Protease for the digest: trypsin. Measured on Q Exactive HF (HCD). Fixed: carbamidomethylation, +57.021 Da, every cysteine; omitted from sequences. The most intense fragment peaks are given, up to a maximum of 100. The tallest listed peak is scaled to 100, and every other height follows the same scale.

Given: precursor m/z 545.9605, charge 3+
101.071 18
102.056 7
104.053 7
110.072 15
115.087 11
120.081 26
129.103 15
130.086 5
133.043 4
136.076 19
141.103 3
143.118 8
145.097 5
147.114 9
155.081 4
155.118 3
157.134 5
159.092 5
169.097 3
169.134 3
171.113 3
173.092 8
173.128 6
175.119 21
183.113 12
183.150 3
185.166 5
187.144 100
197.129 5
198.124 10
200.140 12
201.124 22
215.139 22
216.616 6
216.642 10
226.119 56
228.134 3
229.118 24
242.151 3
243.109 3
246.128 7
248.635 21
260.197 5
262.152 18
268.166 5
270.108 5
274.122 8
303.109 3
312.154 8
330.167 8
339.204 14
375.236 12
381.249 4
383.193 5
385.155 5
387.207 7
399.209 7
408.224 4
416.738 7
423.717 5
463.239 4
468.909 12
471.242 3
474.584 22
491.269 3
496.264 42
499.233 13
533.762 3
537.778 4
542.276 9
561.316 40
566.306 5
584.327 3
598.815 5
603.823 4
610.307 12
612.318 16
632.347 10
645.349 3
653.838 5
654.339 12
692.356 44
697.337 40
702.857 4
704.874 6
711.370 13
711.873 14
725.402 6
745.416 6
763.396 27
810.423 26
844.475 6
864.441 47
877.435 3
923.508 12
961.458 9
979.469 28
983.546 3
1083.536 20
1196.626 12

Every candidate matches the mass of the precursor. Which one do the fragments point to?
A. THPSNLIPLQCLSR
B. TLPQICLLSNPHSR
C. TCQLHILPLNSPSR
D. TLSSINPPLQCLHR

Candidate B, TLPQICLLSNPHSR.

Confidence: 0.99
What each peak is:
a(2) 187.14
y(4) 496.26
y(6) 697.34
y(7) 810.42
y(12)(3+) 474.58
b(2) 215.14
y(4)(2+) 248.64
y(1) 175.12
y(9) 1083.54
y(2) 262.15
imm Q 101.07
internal PQICL 612.32
imm H 110.07
y(12)(2+)+i 711.87
internal LPQ 339.20
internal PQIC 499.23
y(12)(2+) 711.37
y(10) 1196.63
y(8) 923.51
y(5) 610.31
y(9)(2+) 542.28
y(3) 399.21
internal ICL 387.21
internal PQICLL 725.40
y(11)-18(2+) 653.84
b(2)-18 197.13
y(10)(2+) 598.82
imm C(cam) 133.04
y(12)-17(2+) 702.86
y(9)-17(2+) 533.76
Likely co-fragmented peptide: LDTAMWLSR, 2+, precursor 546.78. Ions: b(2) 229.12, b(3) 330.17, y(3) 375.24, y(4) 561.32, y(5) 692.36, y(6) 763.40, y(7) 864.44, y(8) 979.47